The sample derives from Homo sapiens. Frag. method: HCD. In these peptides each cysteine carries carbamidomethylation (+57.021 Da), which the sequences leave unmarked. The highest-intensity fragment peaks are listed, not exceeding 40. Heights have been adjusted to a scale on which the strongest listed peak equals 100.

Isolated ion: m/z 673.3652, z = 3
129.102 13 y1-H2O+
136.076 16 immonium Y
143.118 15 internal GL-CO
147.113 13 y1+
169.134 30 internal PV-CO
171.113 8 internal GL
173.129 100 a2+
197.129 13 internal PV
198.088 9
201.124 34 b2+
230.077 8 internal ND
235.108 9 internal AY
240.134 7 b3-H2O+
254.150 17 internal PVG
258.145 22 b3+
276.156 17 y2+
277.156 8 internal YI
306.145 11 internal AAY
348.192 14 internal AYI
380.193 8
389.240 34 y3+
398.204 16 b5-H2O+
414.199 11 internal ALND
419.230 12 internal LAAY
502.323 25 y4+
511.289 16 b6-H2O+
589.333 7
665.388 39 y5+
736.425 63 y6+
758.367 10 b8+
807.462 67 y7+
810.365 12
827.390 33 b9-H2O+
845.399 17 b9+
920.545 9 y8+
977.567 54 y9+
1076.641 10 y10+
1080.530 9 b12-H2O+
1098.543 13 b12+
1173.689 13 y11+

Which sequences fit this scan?
- TVGSALNDSPVGLAAYILEK, probability 0.99

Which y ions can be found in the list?
y1, y2, y3, y4, y5, y6, y7, y8, y9, y10 and y11.

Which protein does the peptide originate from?
Epoxide hydrolase 1 (EPHX1, P07099), residues 309 to 328.

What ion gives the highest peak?
mz=173.129; ion=a2+; description=the first 2 residues (TV), charge 1+, minus CO

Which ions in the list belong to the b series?
b2, b3, b8, b9 and b12.